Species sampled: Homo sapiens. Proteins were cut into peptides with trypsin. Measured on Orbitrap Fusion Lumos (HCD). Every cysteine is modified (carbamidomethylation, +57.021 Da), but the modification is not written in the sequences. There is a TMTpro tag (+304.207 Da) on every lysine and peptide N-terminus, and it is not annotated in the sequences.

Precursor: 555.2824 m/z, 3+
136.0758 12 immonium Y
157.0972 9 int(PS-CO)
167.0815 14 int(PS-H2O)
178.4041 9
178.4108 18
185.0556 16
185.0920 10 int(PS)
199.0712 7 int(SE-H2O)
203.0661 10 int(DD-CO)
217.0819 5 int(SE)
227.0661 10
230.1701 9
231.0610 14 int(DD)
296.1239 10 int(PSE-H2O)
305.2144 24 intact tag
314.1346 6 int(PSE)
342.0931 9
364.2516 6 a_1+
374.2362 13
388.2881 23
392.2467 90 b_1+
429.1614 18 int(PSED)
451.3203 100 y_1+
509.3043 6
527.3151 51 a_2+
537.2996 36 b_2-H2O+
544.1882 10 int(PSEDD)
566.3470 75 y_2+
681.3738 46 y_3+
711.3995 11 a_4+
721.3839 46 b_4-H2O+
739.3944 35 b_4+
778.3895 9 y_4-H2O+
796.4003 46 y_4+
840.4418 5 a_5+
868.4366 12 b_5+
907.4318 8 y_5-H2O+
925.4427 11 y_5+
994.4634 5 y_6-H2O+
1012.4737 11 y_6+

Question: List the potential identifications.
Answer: SYPSEDDDK
Certainty: 99%
Alternatives: none

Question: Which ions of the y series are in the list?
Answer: y1, y2, y3, y4, y5 and y6.

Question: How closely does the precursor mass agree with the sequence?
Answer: The calculated m/z comes out at 555.2817, for an error of +1.2 ppm.